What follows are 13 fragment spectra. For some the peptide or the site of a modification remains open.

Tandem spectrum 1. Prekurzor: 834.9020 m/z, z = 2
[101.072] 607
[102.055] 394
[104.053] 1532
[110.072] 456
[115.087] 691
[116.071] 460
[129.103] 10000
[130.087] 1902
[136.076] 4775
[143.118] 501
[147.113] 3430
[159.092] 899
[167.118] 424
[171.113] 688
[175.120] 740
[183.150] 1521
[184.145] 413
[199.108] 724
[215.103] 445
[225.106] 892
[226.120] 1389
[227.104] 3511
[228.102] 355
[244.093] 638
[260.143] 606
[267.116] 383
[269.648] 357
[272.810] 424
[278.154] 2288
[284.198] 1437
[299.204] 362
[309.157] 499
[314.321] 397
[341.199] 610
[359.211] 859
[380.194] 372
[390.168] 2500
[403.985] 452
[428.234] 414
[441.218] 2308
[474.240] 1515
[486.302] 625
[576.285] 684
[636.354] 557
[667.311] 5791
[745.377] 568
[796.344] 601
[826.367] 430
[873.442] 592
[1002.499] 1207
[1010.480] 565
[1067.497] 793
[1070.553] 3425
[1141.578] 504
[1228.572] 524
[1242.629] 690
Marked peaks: Q immonium at 101.072; E immonium at 102.055; M immonium at 104.053; y1-H2O at 129.103; y1-NH3 at 130.087; Y immonium at 136.076; y1 at 147.113; int. EP-CO at 199.108; int. VD at 215.103; int. EP at 227.104; int. DQ at 244.093; b2 at 260.143; y2 at 278.154; b3-H2O at 341.199; b3 at 359.211; int. PEY at 390.168; y3 at 441.218; b4 at 474.240; y5 at 667.311; y6 at 796.344; b8 at 873.442; b9 at 1002.499; y8 at 1010.480; y9 at 1067.497; b11 at 1228.572
Putative IDs:
1. KMVDQGTLEPEYMK	0.99
Chemical formula: C72H117N17O24S2; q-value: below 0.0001; Neutral mass: 1667.789 Da; Residues the ladder does not order: K1-M2, T7-L8, P10-E11

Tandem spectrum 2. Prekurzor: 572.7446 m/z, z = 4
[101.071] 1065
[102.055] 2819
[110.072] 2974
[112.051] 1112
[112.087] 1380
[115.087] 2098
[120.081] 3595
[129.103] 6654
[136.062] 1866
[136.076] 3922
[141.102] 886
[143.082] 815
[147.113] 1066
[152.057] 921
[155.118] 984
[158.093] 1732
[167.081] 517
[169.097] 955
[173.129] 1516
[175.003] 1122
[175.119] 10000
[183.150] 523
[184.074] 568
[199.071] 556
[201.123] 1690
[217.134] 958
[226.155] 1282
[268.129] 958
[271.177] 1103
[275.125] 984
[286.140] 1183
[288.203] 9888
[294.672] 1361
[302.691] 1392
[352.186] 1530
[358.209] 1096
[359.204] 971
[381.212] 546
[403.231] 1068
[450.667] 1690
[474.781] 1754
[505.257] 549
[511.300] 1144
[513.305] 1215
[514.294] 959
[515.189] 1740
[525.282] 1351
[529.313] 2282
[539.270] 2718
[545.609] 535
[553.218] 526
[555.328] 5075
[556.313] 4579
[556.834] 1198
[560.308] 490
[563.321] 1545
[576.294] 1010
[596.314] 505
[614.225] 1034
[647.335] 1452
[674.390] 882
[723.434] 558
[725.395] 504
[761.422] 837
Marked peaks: E immonium at 102.055; H immonium at 110.072; R-NH3 immonium at 112.087; Y immonium at 136.076; y1-NH3 at 158.093; int. SL-CO at 173.129; y1 at 175.119; int. SL at 201.123; y2-NH3 at 271.177; b2 at 275.125; int. GID at 286.140; y2 at 288.203; y7²⁺ at 381.212; y3 at 403.231; b7-H3PO4²⁺ at 450.667; b8-H3PO4²⁺ at 515.189; b4 at 553.218; y5-H2O at 555.328; y5-NH3 at 556.313; y6 at 674.390; y7 at 761.422
Putative IDs:
1. HHYDYS(ph)DEESLASTGIDIR	0.95
Chemical formula: C94H139N26O39P; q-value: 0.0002; Neutral mass: 2286.949 Da; Residues the ladder does not order: Y3-D4, Y5-A12, T14-I16

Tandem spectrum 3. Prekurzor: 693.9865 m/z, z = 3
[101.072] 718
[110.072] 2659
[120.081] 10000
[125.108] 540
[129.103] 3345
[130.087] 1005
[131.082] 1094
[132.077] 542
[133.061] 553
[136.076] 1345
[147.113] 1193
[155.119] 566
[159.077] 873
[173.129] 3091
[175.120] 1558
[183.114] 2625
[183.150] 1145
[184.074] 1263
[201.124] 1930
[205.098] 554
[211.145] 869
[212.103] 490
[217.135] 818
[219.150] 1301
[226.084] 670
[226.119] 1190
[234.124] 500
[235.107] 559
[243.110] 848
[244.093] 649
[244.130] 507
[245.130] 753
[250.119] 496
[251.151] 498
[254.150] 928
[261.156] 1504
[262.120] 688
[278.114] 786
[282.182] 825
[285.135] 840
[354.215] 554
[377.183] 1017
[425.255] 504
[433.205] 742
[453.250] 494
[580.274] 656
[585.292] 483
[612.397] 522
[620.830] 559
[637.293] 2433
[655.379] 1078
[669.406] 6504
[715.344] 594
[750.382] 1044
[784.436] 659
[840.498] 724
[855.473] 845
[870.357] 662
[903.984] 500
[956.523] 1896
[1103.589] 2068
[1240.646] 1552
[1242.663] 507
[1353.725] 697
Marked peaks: Q immonium at 101.072; F immonium at 120.081; y1-H2O at 129.103; y1-NH3 at 130.087; y2²⁺ at 131.082; Y immonium at 136.076; y1 at 147.113; b2-H2O at 226.119; b2 at 244.130; y2 at 261.156; int. GFG at 262.120; y4 at 433.205; y5 at 580.274; y6 at 637.293; y7 at 750.382; b7 at 870.357
Putative IDs:
1. DKDYSFNFANQLGFGDNK	0.90
Chemical formula: C93H130N24O31; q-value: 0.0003; Neutral mass: 2078.938 Da; Residues the ladder does not order: D1-K2, D3-N7, F8-Q11, G15-D16

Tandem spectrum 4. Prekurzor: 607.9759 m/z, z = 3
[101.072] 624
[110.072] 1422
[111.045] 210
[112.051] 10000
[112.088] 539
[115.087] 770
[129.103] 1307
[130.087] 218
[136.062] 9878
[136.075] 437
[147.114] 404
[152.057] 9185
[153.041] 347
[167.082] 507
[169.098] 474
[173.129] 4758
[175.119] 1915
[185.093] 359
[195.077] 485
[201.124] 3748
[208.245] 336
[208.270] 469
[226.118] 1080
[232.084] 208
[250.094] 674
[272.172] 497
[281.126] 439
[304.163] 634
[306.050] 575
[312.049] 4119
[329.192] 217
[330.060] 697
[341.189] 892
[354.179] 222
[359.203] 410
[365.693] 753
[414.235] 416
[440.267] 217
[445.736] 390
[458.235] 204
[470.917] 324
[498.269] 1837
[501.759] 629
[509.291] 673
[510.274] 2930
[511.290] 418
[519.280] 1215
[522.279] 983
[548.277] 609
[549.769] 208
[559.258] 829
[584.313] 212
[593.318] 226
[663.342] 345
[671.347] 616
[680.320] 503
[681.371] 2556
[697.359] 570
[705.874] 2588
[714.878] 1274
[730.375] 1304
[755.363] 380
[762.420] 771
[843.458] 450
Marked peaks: Q immonium at 101.072; H immonium at 110.072; R-NH3 immonium at 112.088; a2 at 173.129; y1 at 175.119; b2 at 201.124; y6²⁺ at 341.189; int. PQQ at 354.179; y3 at 359.203; y5 at 584.313; y10-H3PO4²⁺ at 593.318; y6 at 681.371; y12-H3PO4²⁺ at 705.874; y13-H3PO4²⁺ at 762.420
Putative IDs:
1. TVIPQQHRT(ph)PPQPSR	0.98
Chemical formula: C75H125N26O25P; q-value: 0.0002; Neutral mass: 1820.906 Da; Residues the ladder does not order: T1-V2, I3-T9, P11-Q12, P13-S14

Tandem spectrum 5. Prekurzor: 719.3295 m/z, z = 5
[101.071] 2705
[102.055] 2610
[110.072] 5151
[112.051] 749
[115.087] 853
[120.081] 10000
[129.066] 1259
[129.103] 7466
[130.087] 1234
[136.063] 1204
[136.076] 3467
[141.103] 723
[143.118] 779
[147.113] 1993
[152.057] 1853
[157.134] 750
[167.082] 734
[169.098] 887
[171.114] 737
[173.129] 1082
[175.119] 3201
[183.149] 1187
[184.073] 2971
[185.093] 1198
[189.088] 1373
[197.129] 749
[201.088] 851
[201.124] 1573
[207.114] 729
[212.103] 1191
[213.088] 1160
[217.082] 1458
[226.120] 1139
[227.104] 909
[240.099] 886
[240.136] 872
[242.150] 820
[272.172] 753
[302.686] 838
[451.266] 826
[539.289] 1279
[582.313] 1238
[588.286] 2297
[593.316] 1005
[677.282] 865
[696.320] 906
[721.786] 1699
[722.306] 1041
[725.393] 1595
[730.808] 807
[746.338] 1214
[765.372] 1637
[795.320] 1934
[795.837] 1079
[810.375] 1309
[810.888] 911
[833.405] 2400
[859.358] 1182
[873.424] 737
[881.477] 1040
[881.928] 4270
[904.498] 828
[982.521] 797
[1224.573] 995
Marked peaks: a2 at 101.071; E immonium at 102.055; H immonium at 110.072; F immonium at 120.081; b2 at 129.066; y1-H2O at 129.103; y1-NH3 at 130.087; y1 at 147.113; int. PS-H2O at 167.082; int. PS at 185.093; int. SE-CO at 189.088; int. AE at 201.088; int. SE at 217.082; int. QL at 242.150; y17³⁺ at 588.286; y7 at 696.320; b14-H2O²⁺ at 721.786; b14²⁺ at 730.808; b15-H3PO4²⁺ at 746.338; b15²⁺ at 795.320; b16-H3PO4²⁺ at 810.375; y16²⁺ at 833.405; b16²⁺ at 859.358; y17-NH3²⁺ at 873.424; y17²⁺ at 881.928; y12 at 1224.573
Putative IDs:
1. GASS(ph)FRHSASFSSAEQLPPSEKPSKSESSSSSNK	0.30
2. GAS(ph)SFRHSASFSSAEQLPPSEKPSKSESSSSSNK	0.30
3. GASSFRHSAS(ph)FSSAEQLPPSEKPSKSESSSSSNK	0.05
4. GASSFRHS(ph)ASFSSAEQLPPSEKPSKSESSSSSNK	0.05
The peaks do not settle the modification site.
Neutral mass: 3591.611 Da

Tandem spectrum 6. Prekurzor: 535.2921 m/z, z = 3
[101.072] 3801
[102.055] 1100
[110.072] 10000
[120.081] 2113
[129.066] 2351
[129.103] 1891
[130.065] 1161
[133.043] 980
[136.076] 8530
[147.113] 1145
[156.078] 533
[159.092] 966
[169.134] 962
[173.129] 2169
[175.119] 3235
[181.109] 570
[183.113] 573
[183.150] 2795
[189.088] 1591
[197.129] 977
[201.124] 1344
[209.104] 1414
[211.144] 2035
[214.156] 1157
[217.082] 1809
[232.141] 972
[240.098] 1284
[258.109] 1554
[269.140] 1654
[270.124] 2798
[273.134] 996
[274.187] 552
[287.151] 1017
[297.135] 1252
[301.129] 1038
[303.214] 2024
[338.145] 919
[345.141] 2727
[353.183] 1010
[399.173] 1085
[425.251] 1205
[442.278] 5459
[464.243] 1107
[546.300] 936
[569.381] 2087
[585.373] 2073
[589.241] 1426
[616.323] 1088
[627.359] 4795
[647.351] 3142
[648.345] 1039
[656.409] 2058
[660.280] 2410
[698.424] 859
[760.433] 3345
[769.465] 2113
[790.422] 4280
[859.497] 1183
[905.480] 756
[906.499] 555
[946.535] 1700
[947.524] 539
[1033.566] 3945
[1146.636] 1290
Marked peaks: Q immonium at 101.072; E immonium at 102.055; y1-H2O at 129.103; y1 at 147.113; a2 at 173.129; b2-H2O at 183.113; b2 at 201.124; y2 at 303.214; y4 at 546.300; y5 at 647.351; y6 at 760.433; y7 at 859.497; y8 at 946.535; y9 at 1033.566
Putative IDs:
1. ISEQISSVLTQDRK	0.99
Chemical formula: C67H118N20O25; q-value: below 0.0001; Neutral mass: 1602.854 Da; Residues the ladder does not order: I1-S2, E3-I5, Q11-D12

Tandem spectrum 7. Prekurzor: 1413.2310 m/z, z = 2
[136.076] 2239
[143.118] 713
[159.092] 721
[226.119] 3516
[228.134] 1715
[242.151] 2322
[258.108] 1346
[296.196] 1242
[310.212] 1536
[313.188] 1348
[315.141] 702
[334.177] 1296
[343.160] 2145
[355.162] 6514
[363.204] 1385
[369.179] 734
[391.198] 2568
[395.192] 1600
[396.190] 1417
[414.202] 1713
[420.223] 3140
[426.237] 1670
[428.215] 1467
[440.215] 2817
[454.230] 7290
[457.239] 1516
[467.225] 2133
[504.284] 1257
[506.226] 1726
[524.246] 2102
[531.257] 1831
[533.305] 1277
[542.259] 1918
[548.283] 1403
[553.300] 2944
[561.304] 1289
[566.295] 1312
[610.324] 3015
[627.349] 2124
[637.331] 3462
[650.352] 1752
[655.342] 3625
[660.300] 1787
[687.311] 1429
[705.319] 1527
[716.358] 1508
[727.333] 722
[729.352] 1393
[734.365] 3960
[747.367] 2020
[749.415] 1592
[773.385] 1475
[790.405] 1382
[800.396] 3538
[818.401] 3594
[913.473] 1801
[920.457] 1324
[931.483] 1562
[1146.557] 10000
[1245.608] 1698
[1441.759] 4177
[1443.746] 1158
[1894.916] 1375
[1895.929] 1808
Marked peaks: Y immonium at 136.076; a2 at 143.118; W immonium at 159.092; int. PQ at 226.119; int. GGL at 228.134; b3 at 242.151; int. QE at 258.108; int. VPV at 296.196; b4 at 313.188; int. GLY at 334.177; int. DGGL at 343.160; int. PQE at 355.162; int. GGLY at 391.198; y3 at 420.223; b5 at 428.215; int. PQEV at 454.230; b6-H2O at 467.225; b7-H2O at 524.246; y4-NH3 at 531.257; b7 at 542.259; y4 at 548.283; a8 at 627.349; b8-H2O at 637.331; int. PQEVPV at 650.352; b8 at 655.342; y5-H2O at 716.358; y5 at 734.365; a9 at 790.405; b9-H2O at 800.396; b9 at 818.401; b10-H2O at 913.473; y7 at 920.457; b10 at 931.483; y9 at 1146.557; y10 at 1245.608; y12 at 1441.759
Putative IDs:
1. GLAADGGLYIPQEVPVVPESVWQSWK	0.99
Chemical formula: C132H197N31O38; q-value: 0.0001; Neutral mass: 2824.447 Da; Residues the ladder does not order: G1-A3, P11-V14, P15-V16, P18-E19, S20-V21, S24-K26

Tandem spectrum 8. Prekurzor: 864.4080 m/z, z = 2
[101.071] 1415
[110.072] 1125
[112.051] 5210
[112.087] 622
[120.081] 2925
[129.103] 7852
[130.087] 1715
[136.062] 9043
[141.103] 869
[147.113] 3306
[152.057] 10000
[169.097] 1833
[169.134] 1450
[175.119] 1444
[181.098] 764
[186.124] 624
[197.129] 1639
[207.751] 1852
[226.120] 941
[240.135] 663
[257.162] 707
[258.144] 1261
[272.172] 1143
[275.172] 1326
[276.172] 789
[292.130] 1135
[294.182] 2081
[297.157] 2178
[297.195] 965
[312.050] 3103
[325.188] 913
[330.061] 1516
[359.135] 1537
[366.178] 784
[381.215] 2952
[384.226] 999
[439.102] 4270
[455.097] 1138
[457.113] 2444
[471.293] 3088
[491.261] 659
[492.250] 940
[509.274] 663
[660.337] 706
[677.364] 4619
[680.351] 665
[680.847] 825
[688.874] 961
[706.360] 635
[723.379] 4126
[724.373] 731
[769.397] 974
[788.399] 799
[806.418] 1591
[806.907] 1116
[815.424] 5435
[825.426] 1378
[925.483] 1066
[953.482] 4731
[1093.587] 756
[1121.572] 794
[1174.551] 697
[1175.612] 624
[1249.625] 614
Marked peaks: Q immonium at 101.071; R-NH3 immonium at 112.087; F immonium at 120.081; y1-H2O at 129.103; y1-NH3 at 130.087; y1 at 147.113; y2-H2O at 276.172; y2 at 294.182; int. QPA at 297.157; int. VQP at 325.188; y3 at 381.215; y4-H2O at 491.261; y4-NH3 at 492.250; y4 at 509.274; y6-NH3 at 660.337; y6 at 677.364; y12-NH3²⁺ at 680.351; y12-NH3²⁺+i at 680.847; y12²⁺ at 688.874; y13-H3PO4²⁺ at 723.379; y7-NH3 at 788.399; parent-H3PO4²⁺ at 815.424; b8-H3PO4 at 825.426; b9-H3PO4 at 953.482; b11-H3PO4 at 1121.572; b12-H3PO4 at 1249.625
Putative IDs:
1. SPS(ph)RQSTVQPAQSFK	0.40
2. S(ph)PSRQSTVQPAQSFK	0.35
3. SPSRQST(ph)VQPAQSFK	0.10
4. SPSRQS(ph)TVQPAQSFK	0.10
The peaks do not settle the modification site.
Neutral mass: 1726.801 Da

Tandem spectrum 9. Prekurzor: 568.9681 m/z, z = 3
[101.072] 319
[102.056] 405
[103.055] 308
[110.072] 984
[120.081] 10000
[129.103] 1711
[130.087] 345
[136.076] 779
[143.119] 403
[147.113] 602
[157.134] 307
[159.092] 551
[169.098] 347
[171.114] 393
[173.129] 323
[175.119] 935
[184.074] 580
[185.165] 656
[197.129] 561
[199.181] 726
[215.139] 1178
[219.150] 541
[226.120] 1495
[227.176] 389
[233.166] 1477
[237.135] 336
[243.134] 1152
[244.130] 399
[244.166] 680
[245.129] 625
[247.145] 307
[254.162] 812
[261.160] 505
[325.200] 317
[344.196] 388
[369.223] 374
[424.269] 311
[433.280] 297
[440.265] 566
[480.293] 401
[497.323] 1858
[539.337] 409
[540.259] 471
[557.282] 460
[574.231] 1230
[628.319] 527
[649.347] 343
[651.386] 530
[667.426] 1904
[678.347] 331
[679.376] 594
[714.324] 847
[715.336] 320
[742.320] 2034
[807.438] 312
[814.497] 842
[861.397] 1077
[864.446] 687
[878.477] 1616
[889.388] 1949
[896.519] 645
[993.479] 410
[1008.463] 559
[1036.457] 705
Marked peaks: Q immonium at 101.072; E immonium at 102.056; y1-H2O at 129.103; y1-NH3 at 130.087; y1 at 147.113; b3-H2O at 226.120; b3 at 244.130; y4 at 433.280; y6 at 649.347; y8 at 864.446; y9 at 993.479
Putative IDs:
1. GSVILELESQTDKASK	0.90
Chemical formula: C72H125N19O28; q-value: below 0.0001; Neutral mass: 1703.882 Da; Residues the ladder does not order: G1-V3, I4-L7, S9-Q10, T11-D12, K13-S15

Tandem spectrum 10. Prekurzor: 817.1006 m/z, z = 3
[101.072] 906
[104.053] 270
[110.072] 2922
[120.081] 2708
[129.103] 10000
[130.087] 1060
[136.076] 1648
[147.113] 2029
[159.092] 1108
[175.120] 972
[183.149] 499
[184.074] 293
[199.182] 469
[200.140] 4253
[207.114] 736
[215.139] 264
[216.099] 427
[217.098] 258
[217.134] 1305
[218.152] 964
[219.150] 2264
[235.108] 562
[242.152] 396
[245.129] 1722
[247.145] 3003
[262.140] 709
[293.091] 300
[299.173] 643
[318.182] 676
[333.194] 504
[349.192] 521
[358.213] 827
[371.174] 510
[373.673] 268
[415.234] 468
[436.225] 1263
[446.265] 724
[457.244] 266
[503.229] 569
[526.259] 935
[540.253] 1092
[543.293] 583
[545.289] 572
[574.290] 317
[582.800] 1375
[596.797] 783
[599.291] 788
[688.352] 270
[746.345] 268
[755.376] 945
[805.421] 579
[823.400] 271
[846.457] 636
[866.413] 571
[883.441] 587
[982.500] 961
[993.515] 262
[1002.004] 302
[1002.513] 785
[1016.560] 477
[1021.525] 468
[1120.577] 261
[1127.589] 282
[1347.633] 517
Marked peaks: Q immonium at 101.072; H immonium at 110.072; F immonium at 120.081; y1-H2O at 129.103; y1-NH3 at 130.087; y1 at 147.113; a2 at 207.114; b2-H2O at 217.098; b2 at 235.108; int. GIA at 242.152; y2 at 262.140; int. IQG at 299.173; y4 at 446.265; b9²⁺ at 540.253; b10²⁺ at 596.797; y8 at 846.457; b18-H2O²⁺ at 993.515; b18²⁺ at 1002.513; y10 at 1016.560; y11-NH3 at 1127.589
Putative IDs:
1. FSVHKNDNHIIQGIATLDALDK	0.90
Chemical formula: C108H173N31O34; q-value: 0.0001; Neutral mass: 2448.280 Da; Residues the ladder does not order: F1-S2, V3-H9, I11-Q12, G13-I14, A15-D18, A19-L20
Likely interfering peptide: VFAKPFLGQLGNGHVQGVYSMAK, 3+, precursor 816.77. Ions: y2 at 218.152; b2 at 247.145; b3 at 318.182; y3 at 349.192; y4 at 436.225; y7 at 755.376; y8 at 883.441; y9 at 982.500

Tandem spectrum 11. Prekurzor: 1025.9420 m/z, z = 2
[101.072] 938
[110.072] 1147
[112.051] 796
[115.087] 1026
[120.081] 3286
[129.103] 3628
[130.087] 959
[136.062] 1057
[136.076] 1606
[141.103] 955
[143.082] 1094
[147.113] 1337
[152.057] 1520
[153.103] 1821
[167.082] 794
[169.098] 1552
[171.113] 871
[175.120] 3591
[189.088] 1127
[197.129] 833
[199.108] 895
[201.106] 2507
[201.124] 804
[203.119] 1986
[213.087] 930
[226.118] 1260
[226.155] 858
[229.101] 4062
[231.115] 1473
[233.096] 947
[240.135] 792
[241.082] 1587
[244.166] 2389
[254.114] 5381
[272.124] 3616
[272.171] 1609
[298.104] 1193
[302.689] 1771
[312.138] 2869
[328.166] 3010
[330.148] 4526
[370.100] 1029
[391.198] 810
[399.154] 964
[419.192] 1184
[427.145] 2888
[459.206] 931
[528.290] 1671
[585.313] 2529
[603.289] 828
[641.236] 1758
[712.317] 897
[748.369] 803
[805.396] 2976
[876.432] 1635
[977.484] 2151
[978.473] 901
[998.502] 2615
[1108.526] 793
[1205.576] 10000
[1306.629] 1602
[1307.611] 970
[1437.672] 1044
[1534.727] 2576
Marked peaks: Q immonium at 101.072; F immonium at 120.081; Y immonium at 136.076; y1 at 175.120; b2 at 189.088; b3-H3PO4 at 272.124; int. PMT-H2O at 312.138; int. PMT at 330.148; b3 at 370.100; b4-H3PO4 at 419.192; y5 at 528.290; y6 at 585.313; y12²⁺ at 603.289; y7 at 748.369; y8 at 805.396; y9 at 876.432; y10 at 977.484; y11 at 1108.526; y12 at 1205.576; y13 at 1306.629; y14 at 1437.672; y15 at 1534.727
Putative IDs:
1. TST(ph)FPMTPMTAGYGPGQAR	0.80
2. TS(ph)TFPMTPMTAGYGPGQAR	0.10
3. T(ph)STFPMTPMTAGYGPGQAR	0.05
The peaks do not settle the modification site.
Neutral mass: 2049.869 Da

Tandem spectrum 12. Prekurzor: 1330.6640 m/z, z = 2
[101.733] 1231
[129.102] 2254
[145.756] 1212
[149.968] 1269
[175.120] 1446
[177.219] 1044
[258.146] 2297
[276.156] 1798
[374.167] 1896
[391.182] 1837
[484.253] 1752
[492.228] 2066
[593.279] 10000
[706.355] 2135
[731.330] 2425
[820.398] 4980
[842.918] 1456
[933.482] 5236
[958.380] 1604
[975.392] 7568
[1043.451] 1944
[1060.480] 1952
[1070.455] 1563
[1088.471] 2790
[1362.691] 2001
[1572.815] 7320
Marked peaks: y1-H2O at 129.102; y2-H2O at 258.146; y2 at 276.156; b4 at 374.167; y3 at 391.182; b5-H2O at 484.253; y4 at 492.228; y5 at 593.279; y6 at 706.355; b7 at 731.330; y7 at 820.398; y8 at 933.482; b9-NH3 at 958.380; b9 at 975.392; a10 at 1060.480; b10-H2O at 1070.455; b10 at 1088.471; y13 at 1362.691; y15 at 1572.815
Putative IDs:
1. TGNTKNDEDIPISAGTILNITTDEK	0.99
Chemical formula: C111H186N30O45; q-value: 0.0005; Neutral mass: 2659.313 Da; Residues the ladder does not order: T1-T4, K5-D7, E8-D9, P11-I12, S13-I17, E24-K25

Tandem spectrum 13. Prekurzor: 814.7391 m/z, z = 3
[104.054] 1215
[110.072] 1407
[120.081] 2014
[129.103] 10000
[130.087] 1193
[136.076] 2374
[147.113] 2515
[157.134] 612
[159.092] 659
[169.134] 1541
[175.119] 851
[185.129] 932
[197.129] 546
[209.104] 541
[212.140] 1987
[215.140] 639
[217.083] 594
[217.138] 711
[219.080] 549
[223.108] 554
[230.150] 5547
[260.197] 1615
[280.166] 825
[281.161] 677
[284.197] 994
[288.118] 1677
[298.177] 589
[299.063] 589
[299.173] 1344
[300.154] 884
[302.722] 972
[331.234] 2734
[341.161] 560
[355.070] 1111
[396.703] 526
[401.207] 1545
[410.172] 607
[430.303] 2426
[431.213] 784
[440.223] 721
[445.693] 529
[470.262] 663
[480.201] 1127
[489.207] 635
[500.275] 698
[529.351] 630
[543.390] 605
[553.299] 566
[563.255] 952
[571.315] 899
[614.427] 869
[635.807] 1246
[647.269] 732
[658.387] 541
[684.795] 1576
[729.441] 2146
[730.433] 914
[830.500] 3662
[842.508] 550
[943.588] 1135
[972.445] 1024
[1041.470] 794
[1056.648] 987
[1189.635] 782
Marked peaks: M immonium at 104.054; H immonium at 110.072; y1-H2O at 129.103; y1-NH3 at 130.087; Y immonium at 136.076; y1 at 147.113; int. AI-CO at 157.134; int. AI at 185.129; int. IT-H2O at 197.129; int. HA at 209.104; b2-H2O at 212.140; int. IT at 215.140; int. TD at 217.083; b2 at 230.150; y2 at 260.197; int. AIV at 284.197; int. TDA at 288.118; b3-H3PO4 at 299.173; int. DAI at 300.154; y3 at 331.234; b8-H3PO4²⁺ at 396.703; b7²⁺ at 410.172; y4 at 430.303; b9-H3PO4²⁺ at 440.223; b8²⁺ at 445.693; b9-H2O²⁺ at 480.201; b9²⁺ at 489.207; y5 at 543.390; y6 at 614.427; b12-H3PO4²⁺ at 635.807; b12²⁺ at 684.795; y8 at 830.500; y9 at 943.588
Putative IDs:
1. TKS(ph)PSTHASYLDMITDAIVALK	0.75
2. TKSPS(ph)THASYLDMITDAIVALK	0.10
3. TKSPST(ph)HASYLDMITDAIVALK	0.05
The peaks do not settle the modification site.
Neutral mass: 2441.195 Da

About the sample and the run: Origin (species): Neurospora crassa. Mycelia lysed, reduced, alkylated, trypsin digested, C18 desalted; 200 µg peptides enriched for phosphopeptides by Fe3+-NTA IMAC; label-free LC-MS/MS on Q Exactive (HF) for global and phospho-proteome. Enzymatic digestion was performed using trypsin.